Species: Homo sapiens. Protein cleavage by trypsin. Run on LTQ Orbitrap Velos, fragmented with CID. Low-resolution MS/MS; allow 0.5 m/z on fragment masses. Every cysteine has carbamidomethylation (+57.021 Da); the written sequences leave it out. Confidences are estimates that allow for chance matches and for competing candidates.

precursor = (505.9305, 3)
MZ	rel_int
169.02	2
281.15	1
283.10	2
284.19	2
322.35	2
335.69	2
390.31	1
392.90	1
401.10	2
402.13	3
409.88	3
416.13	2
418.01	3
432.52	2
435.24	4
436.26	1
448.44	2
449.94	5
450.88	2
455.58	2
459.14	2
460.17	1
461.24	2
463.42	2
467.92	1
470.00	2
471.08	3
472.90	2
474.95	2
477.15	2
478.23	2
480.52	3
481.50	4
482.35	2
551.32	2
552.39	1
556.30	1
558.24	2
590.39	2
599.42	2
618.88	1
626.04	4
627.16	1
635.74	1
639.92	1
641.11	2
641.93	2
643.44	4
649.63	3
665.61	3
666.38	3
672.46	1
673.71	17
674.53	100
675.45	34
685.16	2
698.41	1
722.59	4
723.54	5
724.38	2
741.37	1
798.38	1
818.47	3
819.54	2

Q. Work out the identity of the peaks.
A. 481.50 = y7++, 626.04 = y9++, 666.38 = y5+, 674.53 = y10++

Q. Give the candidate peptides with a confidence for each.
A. APPCEYK[Label:2H(4)]DWLTK[Label:2H(4)], 99%

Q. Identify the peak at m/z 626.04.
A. The peak at m/z 626.04 comes from y9++, that is, the last 9 residues (CEYKDWLTK), charge 2+.